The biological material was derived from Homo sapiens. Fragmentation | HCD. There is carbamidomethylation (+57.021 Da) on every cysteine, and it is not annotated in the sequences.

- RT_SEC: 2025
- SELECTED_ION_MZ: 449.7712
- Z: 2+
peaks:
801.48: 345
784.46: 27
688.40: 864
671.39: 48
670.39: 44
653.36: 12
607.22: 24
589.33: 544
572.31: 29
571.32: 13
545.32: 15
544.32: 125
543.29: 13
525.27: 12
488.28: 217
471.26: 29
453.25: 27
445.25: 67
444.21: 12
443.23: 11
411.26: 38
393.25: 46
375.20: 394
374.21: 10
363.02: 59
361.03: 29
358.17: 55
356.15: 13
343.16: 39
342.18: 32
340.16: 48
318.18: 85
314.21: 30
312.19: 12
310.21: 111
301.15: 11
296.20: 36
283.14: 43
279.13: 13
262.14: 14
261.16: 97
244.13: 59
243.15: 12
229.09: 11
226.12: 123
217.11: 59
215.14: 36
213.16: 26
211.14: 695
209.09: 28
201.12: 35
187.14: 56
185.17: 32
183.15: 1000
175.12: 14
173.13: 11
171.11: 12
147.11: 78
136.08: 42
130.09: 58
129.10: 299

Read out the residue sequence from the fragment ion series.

Converting the precursor at m/z 449.7712 (2+) to neutral mass gives 897.528 Da.

y-ion series, C-terminus onward, starting at 19.018 (water plus a proton):
y1 147.11: +128.09 = K
y2 261.16: +114.05 = N
y3 318.18: +57.02 = G
y4 375.20: +57.02 = G
y5 488.28: +113.08 = L/I
y6 589.33: +101.05 = T
y7 688.40: +99.07 = V
y8 801.48: +113.08 = L/I
Step from the final y ion to the whole peptide (MH+): 97.06 = P

b ions in order from the N-terminus, measured from a proton (1.007):
b2 211.14: +210.13 = a gap that fits L/I + P (order open)
b3 310.21: +99.07 = V
b4 411.26: +101.05 = T

The matching peptide is PLVTLGGNK; 897.528 Da is its calculated mass. Telling L from I takes more than these masses.

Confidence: 99%
Ions assigned:
129.10  y1-18
130.09  y1-17
147.11  y1
171.11  internal LG
173.13  internal VT-28
183.15  a2
185.17  internal LV-28
187.14  internal TL-28
201.12  internal VT
211.14  b2
213.16  internal LV
215.14  internal TL
229.09  internal GGN
243.15  y2-18
244.13  y2-17
261.16  y2
296.20  internal LVT-18
301.15  y3-17
310.21  b3
314.21  internal LVT
318.18  y3
342.18  internal LGGN
358.17  y4-17
375.20  y4
393.25  b4-18
411.26  b4
471.26  y5-17
488.28  y5
571.32  y6-18
589.33  y6
670.39  y7-18
688.40  y7
784.46  y8-17
801.48  y8